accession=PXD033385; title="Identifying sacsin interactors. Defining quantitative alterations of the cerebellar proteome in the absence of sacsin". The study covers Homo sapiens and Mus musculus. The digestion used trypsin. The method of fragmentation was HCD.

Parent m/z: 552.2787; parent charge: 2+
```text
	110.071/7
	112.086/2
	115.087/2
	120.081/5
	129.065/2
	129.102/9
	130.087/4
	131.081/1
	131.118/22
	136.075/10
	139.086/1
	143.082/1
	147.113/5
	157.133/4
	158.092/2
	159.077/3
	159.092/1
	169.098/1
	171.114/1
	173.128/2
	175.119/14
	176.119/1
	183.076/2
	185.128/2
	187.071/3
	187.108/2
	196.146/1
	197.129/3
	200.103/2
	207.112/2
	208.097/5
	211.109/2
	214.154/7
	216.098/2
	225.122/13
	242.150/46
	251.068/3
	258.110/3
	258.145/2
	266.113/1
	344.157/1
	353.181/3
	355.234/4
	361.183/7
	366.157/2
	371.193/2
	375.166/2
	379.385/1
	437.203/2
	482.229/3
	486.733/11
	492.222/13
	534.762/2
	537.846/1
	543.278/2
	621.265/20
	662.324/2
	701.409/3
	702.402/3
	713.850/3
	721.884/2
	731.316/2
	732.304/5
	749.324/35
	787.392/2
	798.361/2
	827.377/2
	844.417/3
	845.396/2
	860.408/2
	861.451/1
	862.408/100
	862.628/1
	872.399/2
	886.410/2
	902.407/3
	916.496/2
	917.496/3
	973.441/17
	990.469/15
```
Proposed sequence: IQLQEMGER
Confidence: secure
PTMs: none; Chemical formula: C45H78N14O16S; Backbone bonds with an ion: 7 of 8; Species: Mus musculus; Stretches of unproven order: G7-E8
Assigned peaks: 112.09 is imm. R-NH3; 158.09 is y1-NH3; 159.08 is int(GE-CO); 175.12 is y1; 187.07 is int(GE); 214.15 is a2; 225.12 is b2-NH3; 242.15 is b2; 258.11 is int(QE); 344.16 is y3-NH3; 353.18 is int(LQE-H2O); 355.23 is b3; 361.18 is y3; 366.16 is y6-H2O^2; 371.19 is int(LQE); 375.17 is y6^2; 486.73 is y8-H2O^2; 492.22 is y4; 543.28 is prec-H2O^2; 621.27 is y5; 731.32 is y6-H2O; 732.30 is y6-NH3; 749.32 is y6; 862.41 is y7; 973.44 is y8-NH3; 990.47 is y8